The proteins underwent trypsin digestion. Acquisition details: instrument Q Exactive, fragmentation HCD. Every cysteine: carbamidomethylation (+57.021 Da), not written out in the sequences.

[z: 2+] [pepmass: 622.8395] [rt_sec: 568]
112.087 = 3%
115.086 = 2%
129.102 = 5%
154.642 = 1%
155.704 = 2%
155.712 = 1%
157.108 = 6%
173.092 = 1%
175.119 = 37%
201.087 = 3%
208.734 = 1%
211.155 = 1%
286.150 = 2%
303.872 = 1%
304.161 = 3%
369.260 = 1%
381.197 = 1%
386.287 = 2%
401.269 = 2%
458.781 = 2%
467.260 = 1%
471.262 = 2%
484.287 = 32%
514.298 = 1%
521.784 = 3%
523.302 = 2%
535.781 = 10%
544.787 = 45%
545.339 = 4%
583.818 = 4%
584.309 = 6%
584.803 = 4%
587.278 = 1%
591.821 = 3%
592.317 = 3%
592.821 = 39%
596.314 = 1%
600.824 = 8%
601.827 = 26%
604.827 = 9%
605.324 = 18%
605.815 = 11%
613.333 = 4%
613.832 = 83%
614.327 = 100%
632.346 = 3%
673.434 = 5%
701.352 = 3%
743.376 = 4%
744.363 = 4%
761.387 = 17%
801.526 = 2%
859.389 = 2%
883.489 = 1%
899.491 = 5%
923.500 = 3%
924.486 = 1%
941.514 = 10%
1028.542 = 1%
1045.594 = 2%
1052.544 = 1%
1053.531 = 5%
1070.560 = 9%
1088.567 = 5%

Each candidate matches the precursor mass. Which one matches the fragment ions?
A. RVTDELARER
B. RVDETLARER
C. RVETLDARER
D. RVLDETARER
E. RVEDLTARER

D = RVLDETARER. Tally of matched b and y ions: 8 for A, 8 for B, 8 for C, 14 for D and 10 for E.

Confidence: 0.99
Peaks accounted for: 112.09 (immonium R-17) | 157.11 (y1-18) | 173.09 (TA internal) | 175.12 (y1) | 286.15 (y2-18) | 304.16 (y2) | 369.26 (b3) | 381.20 (y6(2+)) | 467.26 (b4-17) | 471.26 (b8(2+)) | 484.29 (b4) | 535.78 (b9(2+)) | 544.79 (y9(2+)) | 613.33 (b5) | 613.83 (parent-18(2+)) | 614.33 (parent-17(2+)) | 632.35 (y5) | 743.38 (y6-18) | 744.36 (y6-17) | 761.39 (y6) | 859.39 (y7-17) | 923.50 (b8-18) | 924.49 (b8-17) | 941.51 (b8) | 1052.54 (b9-18) | 1053.53 (b9-17) | 1070.56 (b9) | 1088.57 (y9)